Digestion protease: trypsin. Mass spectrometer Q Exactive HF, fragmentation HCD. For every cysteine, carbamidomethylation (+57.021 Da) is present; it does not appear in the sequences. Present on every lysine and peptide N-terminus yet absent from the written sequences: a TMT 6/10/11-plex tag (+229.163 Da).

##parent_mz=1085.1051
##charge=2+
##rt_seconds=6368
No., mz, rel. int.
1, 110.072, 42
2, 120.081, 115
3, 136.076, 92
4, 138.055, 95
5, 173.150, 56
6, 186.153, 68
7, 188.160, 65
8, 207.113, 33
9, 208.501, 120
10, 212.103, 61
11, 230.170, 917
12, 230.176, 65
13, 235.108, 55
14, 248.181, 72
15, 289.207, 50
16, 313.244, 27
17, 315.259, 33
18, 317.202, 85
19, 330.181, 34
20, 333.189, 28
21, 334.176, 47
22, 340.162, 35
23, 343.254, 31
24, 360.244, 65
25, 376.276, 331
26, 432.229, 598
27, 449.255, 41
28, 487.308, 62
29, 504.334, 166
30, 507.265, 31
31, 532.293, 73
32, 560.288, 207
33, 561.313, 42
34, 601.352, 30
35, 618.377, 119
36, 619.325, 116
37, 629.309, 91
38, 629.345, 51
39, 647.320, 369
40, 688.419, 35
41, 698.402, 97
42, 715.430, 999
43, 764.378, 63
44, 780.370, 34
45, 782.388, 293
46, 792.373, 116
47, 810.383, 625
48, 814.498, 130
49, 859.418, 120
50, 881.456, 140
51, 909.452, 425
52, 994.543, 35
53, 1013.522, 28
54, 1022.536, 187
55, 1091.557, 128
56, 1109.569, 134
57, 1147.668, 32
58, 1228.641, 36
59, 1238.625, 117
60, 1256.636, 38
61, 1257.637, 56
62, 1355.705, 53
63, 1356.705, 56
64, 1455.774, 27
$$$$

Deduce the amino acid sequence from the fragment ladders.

For precursor m/z 1085.1051 and charge 2+: neutral mass 2168.196 Da.

The y ions, taken from the C-terminus, build up from water plus a proton (19.018):
y1 376.276: +357.258 = K(+229.16)
y2 504.334: +128.058 = Q
y3 618.377: +114.043 = N
y4 715.430: +97.053 = P
y5 814.498: +99.068 = V
y? 1147.668: +333.170 = residues left unassigned
The gap from the last y ion to the whole peptide (MH+) is 1021.53, which corresponds to residues left unassigned

The b ions, taken from the N-terminus, build up from a proton (1.007):
b1 317.202: +316.195 = S with the terminal +229.16
b2 432.229: +115.027 = D
b3 560.288: +128.059 = Q
b4 647.320: +87.032 = S
b5 810.383: +163.063 = Y
b6 909.452: +99.069 = V
b7 1022.536: +113.084 = L/I
b8 1109.569: +87.033 = S
b9 1256.636: +147.067 = F
b10 1355.705: +99.069 = V

The peptide that matches is SDQSYVISFVVPNQK, with a calculated mass of 2168.188 Da. The masses do not tell L from I, so that choice is not read from the ladders.

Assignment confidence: 99%
Peak assignments: F immonium 120.081; Y immonium 136.076; SF-CO internal 207.113; PN internal 212.103; whole tag 230.170; SF internal 235.108; a1 289.207; b1 317.202; SFV internal 334.176; PNQ internal 340.162; y1 376.276; b2 432.229; y2-NH3 487.308; y2 504.334; a3 532.293; b3 560.288; y3-NH3 601.352; y3 618.377; a4 619.325; b4-H2O 629.309; b4 647.320; y4-NH3 698.402; y4 715.430; a5 782.388; b5-H2O 792.373; b5 810.383; y5 814.498; a6 881.456; b6 909.452; a7 994.543; b7 1022.536; b8-H2O 1091.557; b8 1109.569; y8 1147.668; a9 1228.641; b9-H2O 1238.625; b9 1256.636; b9 M+1 1257.637; b10 1355.705; b10 M+1 1356.705